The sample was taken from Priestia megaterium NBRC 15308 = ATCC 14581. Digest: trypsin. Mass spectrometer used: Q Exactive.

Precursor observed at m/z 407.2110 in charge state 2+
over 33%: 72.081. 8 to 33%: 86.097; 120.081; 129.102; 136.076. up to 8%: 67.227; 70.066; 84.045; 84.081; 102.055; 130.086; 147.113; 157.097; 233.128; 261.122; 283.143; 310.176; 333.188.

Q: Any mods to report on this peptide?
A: No, none.

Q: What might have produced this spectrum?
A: VGYSPYK
Est. probability: 0.90

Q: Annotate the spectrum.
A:
| m/z | ion |
|---|---|
| 147.113 | y1+ +K |
| 310.176 | y2+ +Y |
| 157.097 | b2+ +VG |
| 130.086 | y1-NH3+ |
| 129.102 | a2+ |
| 233.128 | internal PY-CO |
| 261.122 | internal PY |
| 70.066 | imm(P) |
| 72.081 | imm(V) |
| 84.081 | imm(K-NH3) |
| 136.076 | imm(Y) |

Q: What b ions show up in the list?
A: b2.